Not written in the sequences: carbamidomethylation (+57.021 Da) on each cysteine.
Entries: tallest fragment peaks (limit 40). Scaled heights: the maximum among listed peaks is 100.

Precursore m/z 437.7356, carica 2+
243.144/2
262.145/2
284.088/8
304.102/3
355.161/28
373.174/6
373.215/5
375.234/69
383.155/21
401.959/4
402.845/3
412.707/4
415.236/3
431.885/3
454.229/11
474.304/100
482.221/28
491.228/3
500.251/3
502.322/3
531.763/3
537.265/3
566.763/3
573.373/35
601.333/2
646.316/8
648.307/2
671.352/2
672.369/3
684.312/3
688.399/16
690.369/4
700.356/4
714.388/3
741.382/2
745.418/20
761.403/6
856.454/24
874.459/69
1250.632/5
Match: EGDVVK[+72.0211]R
ID confidence: 0.75
Matched peaks: b3-H2O 284.09, y6(2+) 373.22, y2 375.23, b4-H2O 383.16, y3 474.30, b5-H2O 482.22, y4 573.37, y5 688.40, b6 700.36, y6 745.42, prec 874.46

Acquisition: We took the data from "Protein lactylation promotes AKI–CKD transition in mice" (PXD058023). Organism: Mus musculus. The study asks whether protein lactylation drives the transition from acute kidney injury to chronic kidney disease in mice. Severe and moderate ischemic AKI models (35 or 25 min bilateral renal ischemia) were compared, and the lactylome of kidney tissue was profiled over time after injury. Cleaved with trypsin. Instrument used: timsTOF Pro. Where isotope peaks gave a fragment's charge, it was converted to its singly charged m/z.